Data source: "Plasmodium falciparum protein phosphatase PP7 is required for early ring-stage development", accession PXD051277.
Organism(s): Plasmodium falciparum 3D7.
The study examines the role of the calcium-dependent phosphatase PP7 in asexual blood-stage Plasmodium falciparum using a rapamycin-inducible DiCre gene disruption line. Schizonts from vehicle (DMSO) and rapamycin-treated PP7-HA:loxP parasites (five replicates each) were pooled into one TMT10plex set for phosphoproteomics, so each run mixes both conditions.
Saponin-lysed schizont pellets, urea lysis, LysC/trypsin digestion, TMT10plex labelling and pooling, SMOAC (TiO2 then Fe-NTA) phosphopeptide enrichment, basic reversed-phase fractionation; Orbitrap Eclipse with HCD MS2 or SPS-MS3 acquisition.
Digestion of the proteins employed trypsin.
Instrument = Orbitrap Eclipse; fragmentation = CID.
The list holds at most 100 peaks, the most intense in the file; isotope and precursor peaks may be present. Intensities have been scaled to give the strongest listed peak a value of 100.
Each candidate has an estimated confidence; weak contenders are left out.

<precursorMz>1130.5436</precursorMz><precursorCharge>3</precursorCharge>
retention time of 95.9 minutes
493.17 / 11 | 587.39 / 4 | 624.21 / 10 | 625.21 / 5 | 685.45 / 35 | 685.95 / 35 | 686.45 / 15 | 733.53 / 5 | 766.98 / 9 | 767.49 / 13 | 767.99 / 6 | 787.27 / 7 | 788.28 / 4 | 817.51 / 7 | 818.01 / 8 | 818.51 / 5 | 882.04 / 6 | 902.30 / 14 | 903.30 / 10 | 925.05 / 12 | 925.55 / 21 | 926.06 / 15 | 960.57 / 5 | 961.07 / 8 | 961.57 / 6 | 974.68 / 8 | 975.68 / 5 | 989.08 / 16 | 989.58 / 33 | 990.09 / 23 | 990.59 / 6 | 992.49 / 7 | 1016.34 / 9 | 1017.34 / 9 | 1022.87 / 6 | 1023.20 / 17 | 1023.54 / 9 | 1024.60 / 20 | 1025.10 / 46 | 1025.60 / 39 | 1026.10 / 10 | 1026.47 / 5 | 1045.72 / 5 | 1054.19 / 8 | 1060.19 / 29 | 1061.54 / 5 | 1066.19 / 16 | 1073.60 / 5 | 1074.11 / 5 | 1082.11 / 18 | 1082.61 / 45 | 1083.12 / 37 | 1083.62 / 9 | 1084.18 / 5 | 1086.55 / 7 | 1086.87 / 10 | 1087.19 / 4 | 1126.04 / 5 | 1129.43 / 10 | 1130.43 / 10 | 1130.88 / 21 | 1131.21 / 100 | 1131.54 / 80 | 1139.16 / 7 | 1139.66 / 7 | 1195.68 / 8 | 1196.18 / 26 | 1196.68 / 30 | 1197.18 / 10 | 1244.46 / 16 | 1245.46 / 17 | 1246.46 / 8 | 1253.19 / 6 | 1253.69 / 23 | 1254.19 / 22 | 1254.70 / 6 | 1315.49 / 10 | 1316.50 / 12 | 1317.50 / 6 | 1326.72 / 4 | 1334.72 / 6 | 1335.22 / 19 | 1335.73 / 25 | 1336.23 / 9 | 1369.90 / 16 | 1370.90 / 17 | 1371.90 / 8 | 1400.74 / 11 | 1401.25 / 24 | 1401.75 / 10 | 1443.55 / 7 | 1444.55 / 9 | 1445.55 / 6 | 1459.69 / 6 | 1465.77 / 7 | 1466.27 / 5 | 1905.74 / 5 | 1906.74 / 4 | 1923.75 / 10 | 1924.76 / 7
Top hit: [Acetyl]-S[Phospho]DHEMYDNIDAGASQTYPVQAGAIK[TMT6plex]K[TMT6plex] [0.99]
Modifications: acetylation on the N-terminus, phosphorylation on S1, a TMT 6/10/11-plex tag on K25 and a TMT 6/10/11-plex tag on K26
Molecular formula: C138[13C]8H228N35[15N]2O51PS
Mass error: +1.1 ppm
Backbone bonds with an ion: 15 of 25
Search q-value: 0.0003
From protein: Eukaryotic translation initiation factor 5A (PF3D7_1204300, Q8I603)
Residues: 2-27
Organism: Plasmodium falciparum
Precursor neutral mass: 3388.609 Da
Ion assignments:
1025.10  y16^2 13C
1082.61  y17^2 13C
1025.60  y16^2 13C2
1083.12  y17^2 13C2
685.45  y9^2
685.95  y9^2 13C
989.58  y15^2 13C
990.09  y15^2 13C2
925.55  y13^2 13C
1024.60  y16^2
1082.11  y17^2
1245.46  b10-H3PO4 13C
1370.90  y9 13C
1244.46  b10-H3PO4
989.08  y15^2
1369.90  y9
926.06  y13^2 13C2
686.45  y9^2 13C2
902.30  b7-H3PO4
767.49  y10^2 13C
925.05  y13^2
1316.50  b11-H3PO4 13C
493.17  b4-H3PO4
624.21  b5-H3PO4
1315.49  b11-H3PO4
1026.10  y16^2 13C3
903.30  b7-H3PO4 13C
1083.62  y17^2 13C3
1444.55  b13-H3PO4 13C
766.98  y10^2
1017.34  b8-H3PO4 13C
1016.34  b8-H3PO4
1371.90  y9 13C2
818.01  y11^2 13C
1195.68  y19^2
974.68  y5
1246.46  b10-H3PO4 13C2
961.07  y14^2 13C
787.27  b6-H3PO4
1443.55  b13-H3PO4
817.51  y11^2
767.99  y10^2 13C2
1317.50  b11-H3PO4 13C2
961.57  y14^2 13C2
990.59  y15^2 13C3
1253.19  y20^2
1334.72  y21^2
1445.55  b13-H3PO4 13C2
1074.11  y17-NH3^2 13C
975.68  y5 13C
818.51  y11^2 13C2
625.21  b5-H3PO4 13C
1073.60  y17-NH3^2
1045.72  y6
960.57  y14^2
733.53  y2
587.39  y7^2
788.28  b6-H3PO4 13C